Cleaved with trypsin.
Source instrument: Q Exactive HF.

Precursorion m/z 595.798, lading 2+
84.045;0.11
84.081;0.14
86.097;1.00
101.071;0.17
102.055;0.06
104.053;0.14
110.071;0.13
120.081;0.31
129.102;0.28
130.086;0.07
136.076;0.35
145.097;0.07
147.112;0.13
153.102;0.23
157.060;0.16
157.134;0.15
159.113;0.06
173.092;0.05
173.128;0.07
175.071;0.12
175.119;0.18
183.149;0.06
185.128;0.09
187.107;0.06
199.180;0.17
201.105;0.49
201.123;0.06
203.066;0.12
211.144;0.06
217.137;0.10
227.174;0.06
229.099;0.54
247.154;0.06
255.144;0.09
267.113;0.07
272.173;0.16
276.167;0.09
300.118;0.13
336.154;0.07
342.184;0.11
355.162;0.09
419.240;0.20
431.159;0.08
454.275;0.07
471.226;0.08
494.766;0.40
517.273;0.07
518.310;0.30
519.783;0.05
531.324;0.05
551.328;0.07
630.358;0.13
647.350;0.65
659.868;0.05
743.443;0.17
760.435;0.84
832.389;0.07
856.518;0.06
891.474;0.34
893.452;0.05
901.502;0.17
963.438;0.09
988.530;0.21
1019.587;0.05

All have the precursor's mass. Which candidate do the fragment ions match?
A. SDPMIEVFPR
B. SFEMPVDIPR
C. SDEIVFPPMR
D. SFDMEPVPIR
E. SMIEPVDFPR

Option A: SDPMIEVFPR. How many b and y ions does each candidate match? 12 for A, 2 for B, 4 for C, 1 for D and 3 for E.

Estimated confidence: 99%
Labelled peaks: Imm-L/I at 86.097 | y6 at 760.435 | y5 at 647.350 | int(PM) at 229.099 | int(PM-CO) at 201.105 | y8++ at 494.766 | y7 at 891.474 | Imm-F at 120.081 | y4 at 518.310 | y8 at 988.530 | y3 at 419.240 | y1 at 175.119 | y2 at 272.173 | Imm-M at 104.053 | b3 at 300.118 | a2 at 175.071 | b2 at 203.066 | Imm-E-H2O at 84.045 | int(PMI) at 342.184 | y2-NH3 at 255.144 | int(PMIE) at 471.226 | b4 at 431.159 | Imm-E at 102.055